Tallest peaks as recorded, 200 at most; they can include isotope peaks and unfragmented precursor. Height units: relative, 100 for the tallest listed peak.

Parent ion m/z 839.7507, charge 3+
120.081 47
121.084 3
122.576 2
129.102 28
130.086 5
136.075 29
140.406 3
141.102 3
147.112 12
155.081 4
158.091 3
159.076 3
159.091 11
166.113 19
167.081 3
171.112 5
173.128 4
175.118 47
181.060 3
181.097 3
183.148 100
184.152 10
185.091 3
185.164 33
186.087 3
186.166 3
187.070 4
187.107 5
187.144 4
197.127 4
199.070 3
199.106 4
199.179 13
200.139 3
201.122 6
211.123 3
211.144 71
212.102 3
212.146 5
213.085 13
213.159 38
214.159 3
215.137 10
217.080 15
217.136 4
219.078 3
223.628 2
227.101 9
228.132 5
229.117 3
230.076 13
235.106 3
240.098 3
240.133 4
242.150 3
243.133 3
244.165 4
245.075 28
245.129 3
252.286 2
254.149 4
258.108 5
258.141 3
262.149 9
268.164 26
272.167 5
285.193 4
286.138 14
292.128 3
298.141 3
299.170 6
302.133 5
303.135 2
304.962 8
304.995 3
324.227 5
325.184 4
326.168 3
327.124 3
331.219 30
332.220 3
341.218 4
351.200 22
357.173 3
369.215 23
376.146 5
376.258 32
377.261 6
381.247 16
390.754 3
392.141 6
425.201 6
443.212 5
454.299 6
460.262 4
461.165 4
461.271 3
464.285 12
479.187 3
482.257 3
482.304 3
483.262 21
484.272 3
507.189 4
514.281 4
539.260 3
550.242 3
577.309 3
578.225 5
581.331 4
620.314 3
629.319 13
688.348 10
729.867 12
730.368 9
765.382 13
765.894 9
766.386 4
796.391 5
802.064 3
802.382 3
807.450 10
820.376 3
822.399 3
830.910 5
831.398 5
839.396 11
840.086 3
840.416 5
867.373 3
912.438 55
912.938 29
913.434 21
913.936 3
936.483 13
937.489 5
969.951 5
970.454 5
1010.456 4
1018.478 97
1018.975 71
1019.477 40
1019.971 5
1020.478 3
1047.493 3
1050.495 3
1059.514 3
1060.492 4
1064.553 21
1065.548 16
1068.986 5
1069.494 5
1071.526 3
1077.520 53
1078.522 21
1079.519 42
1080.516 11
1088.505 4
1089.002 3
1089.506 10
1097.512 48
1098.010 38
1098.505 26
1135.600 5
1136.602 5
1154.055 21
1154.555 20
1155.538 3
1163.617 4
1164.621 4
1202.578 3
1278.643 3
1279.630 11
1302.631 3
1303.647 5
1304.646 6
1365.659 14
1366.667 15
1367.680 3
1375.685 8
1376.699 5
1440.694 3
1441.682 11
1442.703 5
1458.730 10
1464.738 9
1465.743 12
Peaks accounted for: y1 +R 175.118 | y2 +R 331.219 | y2^2 166.113 | y3^2 +D 223.628 | y6 +MNE 820.376 | y12 1458.730 | y12^2 729.867 | y13^2 +A 765.382 | y14^2 +M 830.910 | y15^2 +Y 912.438 | y16^2 +D 969.951 | y17^2 +P 1018.478 | y19^2 +GT 1097.512 | y20^2 +I 1154.055 | y21^2 +P 1202.578 | b2 +LP 211.144 | b3 +I 324.227 | b4 +G 381.247 | b10 1059.514 | y1-17 158.091 | y14-17^2 822.399 | y18-17^2 1060.492 | y19-18^2 1088.505 | b5-18 464.285 | b13-18 1366.667 | a2 183.148 | int. GT 159.076 | int. IG 171.112 | int. TV-28 173.128 | int. TP-18 181.097 | int. PD-28 185.091 | int. LT-28 187.144 | int. LT-18 197.127 | int. TP 199.106 | int. TV 201.122 | int. PD 213.085 | int. LT 215.137 | int. ED-28 217.080 | int. PE 227.101 | int. EV 229.117 | int. ED 245.075 | int. PIG 268.164 | int. APE 298.141 | int. PEV 326.168 | int. PDY 376.146 | int. PDYM 507.189 | int. PDYMA 578.225 | Y immonium 136.075 | a2+i 184.152 | b2+i 212.146 | y2+i 332.220 | y12^2+i 730.368 | y15^2+i 912.938 | y15^2+2i 913.434 | y15^2+3i 913.936 | y16^2+i 970.454 | y17^2+i 1018.975 | y17^2+2i 1019.477 | y17^2+3i 1019.971 | y19-18^2+i 1089.002 | y19^2+i 1098.010 | y19^2+2i 1098.505 | y20^2+i 1154.555 | b13-18+i 1367.680
Sequence: LPIGTPDYMAPEVLTVMNEDRR
Reliability: confident, 99%
Formula: C109H177N29O35S2; Monoisotopic mass: 2516.2403 Da; Error: -4.0 ppm; Bonds covered: 14 of 21; Protein's organism: Mus musculus; Residues the ladder does not order: P11-V16, M17-E19
Probable co-eluting peptide: VIVSDVQESFIWVR [z=2] - b2 213.159 | y3 460.262 | b5 514.281 | y6 807.450 | y7 936.483 | y8 1064.553 | y9 1163.617 | y10 1278.643 | y12 1464.738

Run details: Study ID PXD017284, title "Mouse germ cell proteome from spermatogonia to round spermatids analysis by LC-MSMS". Origin (species): Mus musculus. Recorded for this sample: material: male germ cells; fraction: fraction 3. For digestion, trypsin was used. Spectra were acquired by HCD fragmentation; the instrument was Q Exactive HF.